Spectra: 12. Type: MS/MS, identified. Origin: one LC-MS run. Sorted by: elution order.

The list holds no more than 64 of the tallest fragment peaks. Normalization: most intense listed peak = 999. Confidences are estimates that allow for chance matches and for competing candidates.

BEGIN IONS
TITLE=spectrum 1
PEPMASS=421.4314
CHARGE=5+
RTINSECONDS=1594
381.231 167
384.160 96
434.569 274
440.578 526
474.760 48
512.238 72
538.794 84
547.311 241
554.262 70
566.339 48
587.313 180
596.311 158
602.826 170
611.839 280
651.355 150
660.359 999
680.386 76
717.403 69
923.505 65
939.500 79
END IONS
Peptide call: EGQSIGVIPEGIDKNGKPHK
Probability correct: 0.90
Cleavages seen: 7 of 19; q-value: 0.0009; Observed mass: 2102.121 Da
Identified fragments:
y3: 381.231
y12³⁺: 440.578
internal PEGID: 512.238
y10-NH3²⁺: 538.794
y10²⁺: 547.311
b6-H2O: 554.262
y5: 566.339
y11-H2O²⁺: 602.826
y11²⁺: 611.839
y12-H2O²⁺: 651.355
y12²⁺: 660.359
y6: 680.386
y8: 923.505

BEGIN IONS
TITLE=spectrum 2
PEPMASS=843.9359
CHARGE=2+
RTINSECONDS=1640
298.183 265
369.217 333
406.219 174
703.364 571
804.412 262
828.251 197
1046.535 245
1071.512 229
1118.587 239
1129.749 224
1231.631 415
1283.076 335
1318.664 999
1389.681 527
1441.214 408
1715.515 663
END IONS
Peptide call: TPVASNAEITPAESATK
Probability correct: 0.90
Cleavages seen: 6 of 16; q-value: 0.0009; Observed mass: 1685.857 Da
Identified fragments:
b4: 369.217
y7: 703.364
y8: 804.412
y10: 1046.535
y12: 1231.631
y13: 1318.664
y14: 1389.681

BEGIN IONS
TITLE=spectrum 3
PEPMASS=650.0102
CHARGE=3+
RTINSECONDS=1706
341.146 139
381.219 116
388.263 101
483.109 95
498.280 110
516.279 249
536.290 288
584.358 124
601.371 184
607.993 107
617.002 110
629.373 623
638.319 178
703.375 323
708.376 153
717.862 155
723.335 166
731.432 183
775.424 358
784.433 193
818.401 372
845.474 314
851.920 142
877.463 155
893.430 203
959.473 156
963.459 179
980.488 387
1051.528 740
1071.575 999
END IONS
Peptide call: KVNSSIM[+15.9949]TPENTELIQK
Probability correct: 0.90
Cleavages seen: 6 of 16; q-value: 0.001; Protein's organism: Arabidopsis thaliana; Observed mass: 1947.009 Da
Identified fragments:
internal PEN: 341.146
y3: 388.263
b5: 516.279
y9²⁺: 536.290
a6: 601.371
b6: 629.373
y6: 731.432
y7: 845.474
y15-H2O²⁺: 851.920
b8: 877.463
y9: 1071.575

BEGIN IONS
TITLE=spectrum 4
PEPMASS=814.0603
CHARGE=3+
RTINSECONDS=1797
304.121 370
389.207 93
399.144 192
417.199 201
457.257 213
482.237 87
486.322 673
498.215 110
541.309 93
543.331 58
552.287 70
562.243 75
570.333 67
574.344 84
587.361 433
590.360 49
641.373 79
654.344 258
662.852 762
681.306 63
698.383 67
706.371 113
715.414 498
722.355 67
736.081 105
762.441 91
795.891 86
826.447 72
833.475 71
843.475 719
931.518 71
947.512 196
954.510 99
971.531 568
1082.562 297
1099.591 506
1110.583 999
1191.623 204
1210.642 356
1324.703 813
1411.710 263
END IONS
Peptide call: STDLYTSSSSSPQQQQQTPTIR
Probability correct: 0.90
Cleavages seen: 9 of 21; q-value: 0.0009; Observed mass: 2439.159 Da
Identified fragments:
a4: 389.207
b4: 417.199
internal PQQQ: 482.237
y5-NH3: 570.333
y5: 587.361
y11-NH3²⁺: 654.344
y11²⁺: 662.852
b6: 681.306
y6-NH3: 698.383
y12²⁺: 706.371
y6: 715.414
y7-NH3: 826.447
y7: 843.475
y8-NH3: 954.510
y8: 971.531
y9-NH3: 1082.562
y9: 1099.591
y11: 1324.703

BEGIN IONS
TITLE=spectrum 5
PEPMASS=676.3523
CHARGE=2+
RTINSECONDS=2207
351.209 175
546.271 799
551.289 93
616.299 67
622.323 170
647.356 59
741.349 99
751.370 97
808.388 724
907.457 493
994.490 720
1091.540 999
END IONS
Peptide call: IFPSVGEAAEFGK
Probability correct: 0.99
Cleavages seen: 8 of 12; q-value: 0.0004; Observed mass: 1350.690 Da
Identified fragments:
y3: 351.209
y11²⁺: 546.271
y5: 551.289
y6: 622.323
y7: 751.370
y8: 808.388
y9: 907.457
y10: 994.490
y11: 1091.540

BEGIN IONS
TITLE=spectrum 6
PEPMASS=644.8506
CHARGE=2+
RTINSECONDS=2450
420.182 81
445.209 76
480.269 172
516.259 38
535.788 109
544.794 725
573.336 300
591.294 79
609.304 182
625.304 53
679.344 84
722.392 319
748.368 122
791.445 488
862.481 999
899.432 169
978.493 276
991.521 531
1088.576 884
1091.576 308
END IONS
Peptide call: SIPEAFAGIIDR
Probability correct: 0.90
Cleavages seen: 5 of 11; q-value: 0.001; Observed mass: 1287.687 Da
Identified fragments:
internal PEAF: 445.209
y10-H2O²⁺: 535.788
y10²⁺: 544.794
y5: 573.336
y7: 791.445
y8: 862.481
y9: 991.521
y10: 1088.576

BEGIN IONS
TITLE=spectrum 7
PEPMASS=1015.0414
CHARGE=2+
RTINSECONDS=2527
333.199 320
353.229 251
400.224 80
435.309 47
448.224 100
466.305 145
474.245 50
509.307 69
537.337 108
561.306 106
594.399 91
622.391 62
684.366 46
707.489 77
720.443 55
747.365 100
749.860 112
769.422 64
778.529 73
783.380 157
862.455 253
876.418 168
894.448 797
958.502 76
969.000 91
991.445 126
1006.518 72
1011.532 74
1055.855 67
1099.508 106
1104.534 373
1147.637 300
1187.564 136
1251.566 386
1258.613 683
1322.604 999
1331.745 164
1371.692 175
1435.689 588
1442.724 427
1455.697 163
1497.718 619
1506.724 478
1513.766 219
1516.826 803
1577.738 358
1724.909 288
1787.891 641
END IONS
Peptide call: IKPLAALAM[+15.9949]IDEGELDWK
Probability correct: 0.99
Cleavages seen: 14 of 17; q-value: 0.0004; Observed mass: 2028.068 Da
Identified fragments:
y2: 333.199
b4-NH3: 435.309
y3: 448.224
internal PLAAL: 466.305
y4: 561.306
b6: 594.399
b7: 707.489
y6: 747.365
b8: 778.529
y16-CH4SO²⁺: 862.455
y7: 876.418
y16²⁺: 894.448
y17²⁺: 958.502
y8: 991.445
precursor-NH3²⁺: 1006.518
y9: 1104.534
y10-CH4SO: 1187.564
y10: 1251.566
y11-CH4SO: 1258.613
y11: 1322.604
y12-CH4SO: 1371.692
y12: 1435.689
y13-CH4SO: 1442.724
y13: 1506.724
y14-CH4SO: 1513.766
y14: 1577.738
y16: 1787.891
Probable co-eluting peptide: SAQLIGQAIANNQAFLTLR [z=2] - b4 400.224, y6 720.443, b8 769.422, y10 1147.637, y12 1331.745, y14 1516.826

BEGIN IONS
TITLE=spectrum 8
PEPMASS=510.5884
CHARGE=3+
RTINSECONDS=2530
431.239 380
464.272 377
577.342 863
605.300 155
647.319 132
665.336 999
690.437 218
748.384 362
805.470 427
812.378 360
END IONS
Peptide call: SGFIEALM[+15.9949]SFQQR
Probability correct: 0.90
Cleavages seen: 4 of 12; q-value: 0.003; Protein's organism: Arabidopsis thaliana; Observed mass: 1528.743 Da
Identified fragments:
y3: 431.239
b6: 605.300
y5-H2O: 647.319
y5: 665.336
y6: 812.378

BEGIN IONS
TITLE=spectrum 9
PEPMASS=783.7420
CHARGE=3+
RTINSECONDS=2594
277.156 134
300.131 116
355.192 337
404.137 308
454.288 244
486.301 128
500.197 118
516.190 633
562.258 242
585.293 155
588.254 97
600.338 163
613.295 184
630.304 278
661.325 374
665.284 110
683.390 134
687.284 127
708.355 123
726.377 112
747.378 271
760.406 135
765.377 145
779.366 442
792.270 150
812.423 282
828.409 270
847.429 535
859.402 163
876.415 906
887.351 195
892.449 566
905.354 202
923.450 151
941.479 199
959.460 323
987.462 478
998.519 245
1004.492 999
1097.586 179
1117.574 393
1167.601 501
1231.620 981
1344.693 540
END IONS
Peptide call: VYLSSNDLLLNLQEM[+15.9949]NLEPK
Probability correct: 0.90
Cleavages seen: 10 of 19; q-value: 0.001; Observed mass: 2348.204 Da
Identified fragments:
internal YL: 277.156
y3-H2O: 355.192
y4: 486.301
y5: 600.338
y6: 747.378
b7: 779.366
y7-CH4SO: 812.423
y7-NH3: 859.402
y7: 876.415
b8: 892.449
y8-NH3: 987.462
y8: 1004.492
y9: 1117.574
y10: 1231.620
y11: 1344.693

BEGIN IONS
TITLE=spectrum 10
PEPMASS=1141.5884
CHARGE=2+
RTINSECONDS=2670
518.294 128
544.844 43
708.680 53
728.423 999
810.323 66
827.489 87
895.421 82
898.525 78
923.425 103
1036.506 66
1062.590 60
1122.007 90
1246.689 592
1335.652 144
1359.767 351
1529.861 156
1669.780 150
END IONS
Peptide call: LC[+57.0215]GFM[+15.9949]QGLIGQYAVPILEEK
Probability correct: 0.90
Cleavages seen: 8 of 19; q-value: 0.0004; Observed mass: 2281.162 Da
Identified fragments:
y4: 518.294
y6: 728.423
b7: 810.323
y7: 827.489
a8: 895.421
y8: 898.525
b8: 923.425
b9: 1036.506
y11: 1246.689
y12: 1359.767
y14: 1529.861

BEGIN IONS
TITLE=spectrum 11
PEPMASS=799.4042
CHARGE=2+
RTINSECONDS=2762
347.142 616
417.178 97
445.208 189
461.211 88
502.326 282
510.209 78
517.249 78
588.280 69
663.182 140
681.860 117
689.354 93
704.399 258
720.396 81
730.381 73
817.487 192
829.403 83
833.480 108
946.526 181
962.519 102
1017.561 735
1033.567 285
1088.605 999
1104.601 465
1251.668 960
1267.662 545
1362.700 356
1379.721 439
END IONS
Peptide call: MTNFASKNKAAQMR
Probability correct: 0.90
Cleavages seen: 5 of 13; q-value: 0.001; Observed mass: 1596.794 Da
Identified fragments:
b3: 347.142
y6: 704.399
y8: 946.526
y9: 1033.567
y10: 1104.601
y11: 1251.668

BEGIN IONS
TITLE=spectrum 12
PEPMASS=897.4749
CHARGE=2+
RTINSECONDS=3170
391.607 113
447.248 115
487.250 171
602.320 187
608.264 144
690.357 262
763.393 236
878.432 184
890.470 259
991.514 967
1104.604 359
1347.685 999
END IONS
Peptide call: ISFVDQILDYIEGGPK
Probability correct: 0.90
Cleavages seen: 6 of 15; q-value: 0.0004; Observed mass: 1792.935 Da
Identified fragments:
y5: 487.250
b6: 690.357
y7: 763.393
y8: 878.432
y9: 991.514
y10: 1104.604
y12: 1347.685

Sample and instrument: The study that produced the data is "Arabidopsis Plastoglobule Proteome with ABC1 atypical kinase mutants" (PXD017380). The sample was obtained from Arabidopsis thaliana. Recorded for this sample: strain: Col-0; time: 2.5 weeks growth; medium: soil, 16 hour photoperiod. The protein sample was treated with trypsin for digestion. The peptides were measured on Q Exactive.